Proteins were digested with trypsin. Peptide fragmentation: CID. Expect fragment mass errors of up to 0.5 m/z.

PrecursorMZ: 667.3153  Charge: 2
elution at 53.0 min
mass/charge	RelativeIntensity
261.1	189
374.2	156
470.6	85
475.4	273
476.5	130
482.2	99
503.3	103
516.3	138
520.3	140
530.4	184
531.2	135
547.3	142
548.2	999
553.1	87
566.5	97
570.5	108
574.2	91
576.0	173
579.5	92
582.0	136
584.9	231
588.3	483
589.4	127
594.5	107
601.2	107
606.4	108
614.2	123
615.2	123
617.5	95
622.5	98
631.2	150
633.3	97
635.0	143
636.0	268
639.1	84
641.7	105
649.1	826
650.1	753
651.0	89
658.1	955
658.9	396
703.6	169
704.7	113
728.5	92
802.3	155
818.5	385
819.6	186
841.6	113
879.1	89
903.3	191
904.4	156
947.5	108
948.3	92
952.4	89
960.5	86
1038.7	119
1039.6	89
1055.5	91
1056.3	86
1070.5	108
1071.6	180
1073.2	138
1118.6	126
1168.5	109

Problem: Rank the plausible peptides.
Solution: GTNNEDDLTLGGK
Estimated confidence: 0.99

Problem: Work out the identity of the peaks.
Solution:
| m/z | ion |
|---|---|
| 261.1 | y_3 +GGK |
| 374.2 | y_4 +L |
| 475.4 | y_5 +T |
| 588.3 | y_6 +L |
| 818.5 | y_8 +DD |
| 947.5 | y_9 +E |
| 639.1 | y_12++ +TNN |
| 516.3 | b_5 |
| 631.2 | b_6 +D |
| 960.5 | b_9 +DLT |
| 614.2 | b_6-NH3 |
| 1055.5 | b_10-H2O |
| 658.1 | p-H2O++ |
| 589.4 | y_6 iso1 |
| 819.6 | y_8 iso1 |

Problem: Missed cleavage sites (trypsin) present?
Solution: Zero.

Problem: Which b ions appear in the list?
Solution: b5, b6 and b9.

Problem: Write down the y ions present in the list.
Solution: y3, y4, y5, y6, y8, y9 and y12.